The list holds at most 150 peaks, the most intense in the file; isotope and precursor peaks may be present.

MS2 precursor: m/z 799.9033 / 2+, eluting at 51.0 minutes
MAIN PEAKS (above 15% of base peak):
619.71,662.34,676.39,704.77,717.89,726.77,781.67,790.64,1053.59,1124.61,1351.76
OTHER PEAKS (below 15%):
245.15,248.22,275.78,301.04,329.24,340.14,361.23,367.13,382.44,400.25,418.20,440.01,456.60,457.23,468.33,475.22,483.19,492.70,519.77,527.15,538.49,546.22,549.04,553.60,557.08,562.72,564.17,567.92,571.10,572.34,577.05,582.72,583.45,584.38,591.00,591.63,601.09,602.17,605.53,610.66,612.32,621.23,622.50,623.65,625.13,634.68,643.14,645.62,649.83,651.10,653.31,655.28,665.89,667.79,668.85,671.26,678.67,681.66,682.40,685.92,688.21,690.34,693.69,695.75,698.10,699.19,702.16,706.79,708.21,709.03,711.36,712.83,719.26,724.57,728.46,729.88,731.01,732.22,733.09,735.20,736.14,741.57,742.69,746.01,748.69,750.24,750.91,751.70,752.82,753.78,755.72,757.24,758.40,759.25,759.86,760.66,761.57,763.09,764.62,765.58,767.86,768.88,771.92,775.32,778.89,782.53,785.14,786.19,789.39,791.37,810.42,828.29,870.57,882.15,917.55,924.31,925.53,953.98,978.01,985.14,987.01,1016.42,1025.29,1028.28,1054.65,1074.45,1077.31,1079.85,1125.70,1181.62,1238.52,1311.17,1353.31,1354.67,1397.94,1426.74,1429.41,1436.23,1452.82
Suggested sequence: (tmt)-HTDVQGGEAGGITQ
Chance of being right: 99%
Modifications: a TMT 6/10/11-plex tag on the N-terminus
Monoisotopic mass: 1597.7899 Da
Mass error: +1.3 ppm
Share of listed intensity explained: 44%
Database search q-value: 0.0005
From protein: Eukaryotic translation initiation factor 5B (PAPYR_201, A0ABQ8UV46)
Position in protein: 434-447
Organism: Paratrimastix pyriformis
Cleavage: one end was not made by the enzyme
Order taken from the database: H1-D3, G6-E8
What each peak is: 248.22 y2, 400.25 y4-H2O, 418.20 y4, 475.22 y5, 583.45 b3, 584.38 b3 isotope, 619.71 b11^2+, 676.39 b12^2+, 682.40 b4, 717.89 b13-H2O^2+, 726.77 b13^2+, 789.39 y9, 810.42 b5, 917.55 y10, 1053.59 b8, 1054.65 b8 isotope, 1124.61 b9, 1125.70 b9 isotope, 1181.62 b10, 1351.76 b12, 1452.82 b13

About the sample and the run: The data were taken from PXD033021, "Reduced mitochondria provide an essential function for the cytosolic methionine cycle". The sample originates from Paratrimastix pyriformis. Experimental condition: material: cells; tmt channels: differential centrifugation subcellular fractions (LOPIT). Protease: trypsin. Which instrument and fragmentation? Orbitrap Fusion and CID. Fragments were measured at unit resolution, so match them within 0.5 m/z.